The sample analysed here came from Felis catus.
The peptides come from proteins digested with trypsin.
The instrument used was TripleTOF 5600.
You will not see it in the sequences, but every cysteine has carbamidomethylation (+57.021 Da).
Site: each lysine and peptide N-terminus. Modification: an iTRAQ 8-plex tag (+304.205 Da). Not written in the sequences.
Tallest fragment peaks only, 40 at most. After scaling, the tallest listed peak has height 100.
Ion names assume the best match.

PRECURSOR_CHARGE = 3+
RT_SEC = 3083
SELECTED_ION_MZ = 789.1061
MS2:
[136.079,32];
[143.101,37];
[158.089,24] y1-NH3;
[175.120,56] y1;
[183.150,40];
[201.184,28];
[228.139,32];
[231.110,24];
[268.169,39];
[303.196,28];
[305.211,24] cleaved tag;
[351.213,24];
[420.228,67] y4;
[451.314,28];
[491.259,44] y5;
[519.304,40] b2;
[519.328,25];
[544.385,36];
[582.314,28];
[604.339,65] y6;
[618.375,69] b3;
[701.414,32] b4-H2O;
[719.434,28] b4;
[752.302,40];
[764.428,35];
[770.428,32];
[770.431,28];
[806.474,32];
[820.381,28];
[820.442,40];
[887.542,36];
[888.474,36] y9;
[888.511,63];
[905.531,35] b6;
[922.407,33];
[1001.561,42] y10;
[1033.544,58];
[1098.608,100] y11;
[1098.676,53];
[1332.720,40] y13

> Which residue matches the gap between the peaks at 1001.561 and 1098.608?
The difference is 97.047, which corresponds to proline (P), residue mass 97.053.

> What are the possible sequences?
1. DVVTSVQFSPLGNLLASASR: 0.99

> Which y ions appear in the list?
y1, y4, y5, y6, y9, y10, y11 and y13.

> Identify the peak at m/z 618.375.
Ion b3 is the peak at m/z 618.375: the first 3 residues (DVV), charge 1+.

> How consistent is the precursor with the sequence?
Error in ppm: +0.4 (calculated m/z 789.1058).

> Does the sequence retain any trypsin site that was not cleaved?
Count: 0.